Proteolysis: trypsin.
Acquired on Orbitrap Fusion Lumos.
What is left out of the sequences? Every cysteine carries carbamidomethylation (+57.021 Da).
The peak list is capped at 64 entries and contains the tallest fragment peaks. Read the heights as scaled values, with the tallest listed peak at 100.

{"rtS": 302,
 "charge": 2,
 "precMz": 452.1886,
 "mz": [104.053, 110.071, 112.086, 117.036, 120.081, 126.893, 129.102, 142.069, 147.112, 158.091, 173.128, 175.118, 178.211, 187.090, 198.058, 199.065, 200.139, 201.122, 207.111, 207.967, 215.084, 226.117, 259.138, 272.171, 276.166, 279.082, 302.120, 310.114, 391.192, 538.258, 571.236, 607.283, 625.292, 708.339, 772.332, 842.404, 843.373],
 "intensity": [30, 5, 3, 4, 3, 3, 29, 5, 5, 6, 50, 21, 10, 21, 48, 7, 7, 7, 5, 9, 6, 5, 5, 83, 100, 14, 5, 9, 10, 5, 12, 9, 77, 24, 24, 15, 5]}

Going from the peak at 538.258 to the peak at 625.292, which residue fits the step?
The observed gap, 87.034, agrees with the residue mass of serine (S), 87.032.

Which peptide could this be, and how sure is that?
MM[Oxidation]SFDTR, probable

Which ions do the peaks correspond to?
104.05  Imm-M
112.09  Imm-R-NH3
120.08  Imm-F
158.09  y1-NH3
175.12  y1
215.08  b2-CH4SO
259.14  y2-NH3
276.17  y2
279.08  b2
391.19  y3
538.26  y4
607.28  y5-H2O
625.29  y5
772.33  y6

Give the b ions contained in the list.
b2.

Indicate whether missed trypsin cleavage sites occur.
Count: 0.

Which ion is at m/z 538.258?
m/z 538.258 corresponds to y4, i.e. the last 4 residues (FDTR), charge 1+.

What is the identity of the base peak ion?
Peak m/z 276.166 -> y2: the last 2 residues (TR), charge 1+.